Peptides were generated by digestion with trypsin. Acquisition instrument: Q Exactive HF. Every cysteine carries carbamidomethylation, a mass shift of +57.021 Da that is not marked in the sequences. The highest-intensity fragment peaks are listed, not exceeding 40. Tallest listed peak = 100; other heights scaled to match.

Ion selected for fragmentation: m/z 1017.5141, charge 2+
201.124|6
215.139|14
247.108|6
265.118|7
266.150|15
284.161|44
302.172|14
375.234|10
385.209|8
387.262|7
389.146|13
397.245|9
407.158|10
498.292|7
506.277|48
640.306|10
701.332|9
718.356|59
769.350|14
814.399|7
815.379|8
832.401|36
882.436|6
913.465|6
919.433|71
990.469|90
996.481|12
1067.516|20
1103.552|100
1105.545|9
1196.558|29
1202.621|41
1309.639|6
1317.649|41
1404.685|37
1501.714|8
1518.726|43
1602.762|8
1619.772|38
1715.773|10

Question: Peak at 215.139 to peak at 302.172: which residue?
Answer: The gap equals 87.033 and corresponds to serine (S), which has a residue mass of 87.032.

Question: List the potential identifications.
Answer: LTSLTNSDVLASNPDMSIR
Certainty: 0.99
Could also be: nothing close

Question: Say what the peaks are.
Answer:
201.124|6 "int SL"
215.139|14 "b2"
247.108|6 "?"
265.118|7 "?"
266.150|15 "?"
284.161|44 "b3-H2O"
302.172|14 "b3"
375.234|10 "y3"
385.209|8 "?"
387.262|7 "?"
389.146|13 "?"
397.245|9 "b4-H2O"
407.158|10 "?"
498.292|7 "b5-H2O"
506.277|48 "y4"
640.306|10 "?"
701.332|9 "y6-NH3"
718.356|59 "y6"
769.350|14 "?"
814.399|7 "b8-H2O"
815.379|8 "b8-NH3"
832.401|36 "b8"
882.436|6 "?"
913.465|6 "b9-H2O"
919.433|71 "y8"
990.469|90 "y9"
996.481|12 "?"
1067.516|20 "?"
1103.552|100 "y10"
1105.545|9 "?"
1196.558|29 "?"
1202.621|41 "b12"
1309.639|6 "?"
1317.649|41 "y12"
1404.685|37 "y13"
1501.714|8 "?"
1518.726|43 "y14"
1602.762|8 "?"
1619.772|38 "y15"
1715.773|10 "?"

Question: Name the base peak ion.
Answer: Assignment for m/z 1103.552: y10, i.e. the last 10 residues (LASNPDMSIR), charge 1+.

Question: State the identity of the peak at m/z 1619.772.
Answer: That peak, m/z 1619.772, is y15: the last 15 residues (TNSDVLASNPDMSIR), charge 1+.